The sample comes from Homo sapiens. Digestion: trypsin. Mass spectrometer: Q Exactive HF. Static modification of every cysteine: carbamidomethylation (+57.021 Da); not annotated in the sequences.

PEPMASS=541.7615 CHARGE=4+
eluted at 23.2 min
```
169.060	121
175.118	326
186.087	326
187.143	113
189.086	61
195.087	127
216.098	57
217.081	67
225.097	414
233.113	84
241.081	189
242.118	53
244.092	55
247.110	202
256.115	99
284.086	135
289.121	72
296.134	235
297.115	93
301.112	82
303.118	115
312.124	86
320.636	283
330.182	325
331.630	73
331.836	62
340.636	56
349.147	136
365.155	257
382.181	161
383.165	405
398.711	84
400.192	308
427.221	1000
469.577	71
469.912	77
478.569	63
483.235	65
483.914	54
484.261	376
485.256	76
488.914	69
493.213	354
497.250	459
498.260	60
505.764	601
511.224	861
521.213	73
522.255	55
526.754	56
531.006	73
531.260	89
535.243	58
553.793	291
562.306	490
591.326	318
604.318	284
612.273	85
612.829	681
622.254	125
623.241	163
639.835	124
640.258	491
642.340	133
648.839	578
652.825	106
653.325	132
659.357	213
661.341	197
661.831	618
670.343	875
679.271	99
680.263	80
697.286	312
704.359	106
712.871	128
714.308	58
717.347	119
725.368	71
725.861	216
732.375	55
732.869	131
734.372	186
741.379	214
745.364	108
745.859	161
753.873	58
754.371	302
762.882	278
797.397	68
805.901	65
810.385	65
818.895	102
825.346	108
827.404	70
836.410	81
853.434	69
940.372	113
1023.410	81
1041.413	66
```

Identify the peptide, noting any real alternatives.
1) HSASQEGQDTIR(cit)GHPGSSRR | fairly confident

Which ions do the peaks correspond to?
- 427.221: y8(2+)
- 670.343: y12(2+)
- 511.224: b5
- 612.829: y11(2+)
- 661.831: y12-17(2+)
- 505.764: y9(2+)
- 562.306: y5
- 497.250: y9-17(2+)
- 225.097: b2
- 383.165: b4
- 493.213: b5-18
- 186.087: GQ internal
- 175.118: y1
- 330.182: y6(2+)
- 697.286: b7
- 754.371: y14-17(2+)
- 553.793: y10-17(2+)
- 604.318: y11-17(2+)
- 320.636: b6(2+)
- 762.882: y14(2+)
- 365.155: b4-18
- 296.134: b3
- 725.861: y13-17(2+)
- 659.357: y6
- 247.110: b5-18(2+)
- 661.341: y12-18(2+)
- 734.372: y13(2+)
- 623.241: b6-17
- 349.147: b7(2+)
- 195.087: GH internal
- 622.254: b6-18
- 940.372: b9
- 825.346: b8
- 818.895: y15-17(2+)
- 679.271: b7-18
- 256.115: b5(2+)
- 312.124: b6-17(2+)
- 398.711: y7(2+)
- 301.112: GQD internal
- 1023.410: b10-18
- 836.410: y8-17
- 680.263: b7-17
- 521.213: b10(2+)
- 725.368: y13-18(2+)
- 827.404: y15(2+)
- 853.434: y8
- 217.081: DT internal
- 1041.413: b10
- 189.086: DT-28 internal
- 753.873: y14-18(2+)
- 216.098: SQ internal
- 340.636: b7-17(2+)
- 244.092: QD internal